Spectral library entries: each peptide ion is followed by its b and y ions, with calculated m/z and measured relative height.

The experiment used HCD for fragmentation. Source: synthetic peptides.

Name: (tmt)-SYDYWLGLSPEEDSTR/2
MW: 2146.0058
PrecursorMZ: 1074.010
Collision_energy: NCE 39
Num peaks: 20
175.1190 230 y1
276.1666 70 y2
317.2022 200 b1
363.1987 559 y3
478.2256 150 y4
480.2656 120 b2
595.2925 999 b3
607.2682 120 y5
758.3558 400 b4
833.3635 180 y7
834.3810 40 y14++
920.3956 120 y8
944.4351 340 b5
1057.5192 170 b6
1090.5011 260 y10
1114.5406 160 b7
1203.5852 170 y11
1314.6567 60 b9
1389.6644 110 y12
1552.7278 160 y13

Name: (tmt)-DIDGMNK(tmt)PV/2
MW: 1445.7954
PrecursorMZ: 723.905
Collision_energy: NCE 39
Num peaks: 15
215.1390 130 y2
345.1971 709 b1
458.2812 200 b2
572.3969 160 y3
573.3082 999 b3
616.8391 779 b7++
630.3297 200 b4
665.3655 80 b8++
686.4398 130 y4
761.3701 180 b5
817.4803 40 y5
874.5018 430 y6
875.4130 230 b6
989.5287 120 y7
1102.6128 90 y8

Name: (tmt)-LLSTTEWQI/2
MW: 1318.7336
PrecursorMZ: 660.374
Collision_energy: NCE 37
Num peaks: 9
132.1019 50 y1
260.1605 70 y2
343.2543 260 b1
456.3383 260 b2
543.3704 220 b3
644.4180 240 b4
745.4657 350 b5
874.5083 999 b6
1060.5876 60 b7